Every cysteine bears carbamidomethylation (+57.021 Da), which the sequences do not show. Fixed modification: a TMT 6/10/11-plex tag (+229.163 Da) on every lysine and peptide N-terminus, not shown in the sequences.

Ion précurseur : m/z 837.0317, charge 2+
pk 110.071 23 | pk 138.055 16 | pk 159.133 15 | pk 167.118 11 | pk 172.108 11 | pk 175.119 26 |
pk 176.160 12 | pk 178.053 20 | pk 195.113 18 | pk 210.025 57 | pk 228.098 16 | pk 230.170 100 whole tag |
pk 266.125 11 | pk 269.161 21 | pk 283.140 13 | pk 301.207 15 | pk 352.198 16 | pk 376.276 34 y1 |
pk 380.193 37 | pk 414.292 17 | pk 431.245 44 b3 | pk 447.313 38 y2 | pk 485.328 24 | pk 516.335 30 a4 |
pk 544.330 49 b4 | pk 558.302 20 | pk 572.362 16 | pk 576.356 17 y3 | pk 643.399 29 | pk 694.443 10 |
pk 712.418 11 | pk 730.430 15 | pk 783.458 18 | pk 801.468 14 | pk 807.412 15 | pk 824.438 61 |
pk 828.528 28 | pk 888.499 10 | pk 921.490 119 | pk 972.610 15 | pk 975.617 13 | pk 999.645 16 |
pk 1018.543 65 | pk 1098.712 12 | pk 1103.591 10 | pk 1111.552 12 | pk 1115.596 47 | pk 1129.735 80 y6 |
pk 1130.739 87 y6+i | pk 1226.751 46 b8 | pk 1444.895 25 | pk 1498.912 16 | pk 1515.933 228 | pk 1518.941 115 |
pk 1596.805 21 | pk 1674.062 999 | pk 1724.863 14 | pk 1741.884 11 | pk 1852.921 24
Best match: GGSLPKVEAK, 90%
PTMs: only the fixed ones
Chemical formula: C67[13C]12H136N15[15N]3O20
Theoretical neutral mass: 1672.0492 Da
Precursor error: -0.2 ppm
Explained intensity: 18%
Bond coverage: 5 of 9
Species: Homo sapiens
Residues the ladder does not order: G1-S3, P5-V7

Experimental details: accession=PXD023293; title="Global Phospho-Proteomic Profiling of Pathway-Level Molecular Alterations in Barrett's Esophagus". Source species: Homo sapiens. Conditions of this sample: material: esophageal biopsy; multiplexed: Barrett's esophagus, paired adjacent normal and non-Barrett's control biopsies. Protease: trypsin. Instrument = Q Exactive HF-X. Peaks come from MaxQuant's processed lists, in which most multiply charged fragments are given as 1+.